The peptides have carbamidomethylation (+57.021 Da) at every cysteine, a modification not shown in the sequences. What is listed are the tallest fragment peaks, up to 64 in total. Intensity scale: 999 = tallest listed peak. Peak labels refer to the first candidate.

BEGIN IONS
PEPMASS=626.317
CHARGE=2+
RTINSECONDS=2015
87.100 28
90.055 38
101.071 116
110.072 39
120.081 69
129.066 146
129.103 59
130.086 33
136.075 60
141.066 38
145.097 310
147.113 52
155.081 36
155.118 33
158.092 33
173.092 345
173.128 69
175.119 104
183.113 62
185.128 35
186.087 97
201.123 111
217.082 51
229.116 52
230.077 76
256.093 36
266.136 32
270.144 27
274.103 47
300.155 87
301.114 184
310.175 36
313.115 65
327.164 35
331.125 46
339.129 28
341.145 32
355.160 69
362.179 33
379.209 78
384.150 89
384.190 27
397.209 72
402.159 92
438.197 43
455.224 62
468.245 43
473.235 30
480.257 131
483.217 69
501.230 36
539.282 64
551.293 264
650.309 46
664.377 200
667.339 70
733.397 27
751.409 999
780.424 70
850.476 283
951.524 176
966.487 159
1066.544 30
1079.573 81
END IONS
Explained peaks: y1 +R (175.119) | y3 +GF (379.209) | y4 +T (480.257) | y5 +A (551.293) | y6 +L (664.377) | y7 +S (751.409) | y8 +V (850.476) | y9 +T (951.524) | y10 +D (1066.544) | b2 +AG (129.066) | b3 +G (186.087) | b4 +D (301.114) | b5 +T (402.159) | b6 +V (501.230) | y3-NH3 (362.179) | y7-H2O (733.397) | b5-H2O (384.150) | b6-H2O (483.217) | a2 (101.071) | a3 (158.092) | a6 (473.235) | internal TV-CO (173.128) | internal TV-H2O (183.113) | internal LA (185.128) | internal TV (201.123) | internal DT (217.082) | internal GGD (230.077) | internal GDT-H2O (256.093) | internal GDT (274.103) | internal GGDT (331.125) | immonium F (120.081)
What it could be:
1. AGGDTVSLATGFR (99%)
PTMs: none
Elemental formula: C53H86N16O19
Monoisotopic mass: 1250.6255 Da
Explained intensity: 63%
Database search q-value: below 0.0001
Observed mass: 1250.619 Da
Stretches of unproven order: A1-G2, G11-F12
Likely co-fragmented peptide: TALDALQAASYK, charge 2, m/z 626.34; its peaks: y1 (147.113) | b2 (173.092) | y2 (310.175) | y3 (397.209) | y4 (468.245) | y5 (539.282) | y6 (667.339) | y7 (780.424) | y9 (966.487) | y10 (1079.573)

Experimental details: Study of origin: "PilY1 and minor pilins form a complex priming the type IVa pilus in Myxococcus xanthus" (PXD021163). The biological source of the sample is Myxococcus xanthus DK 1622. The sample: strain: DK1622 derivative. The digest was prepared with trypsin. The instrument in this experiment was Q Exactive.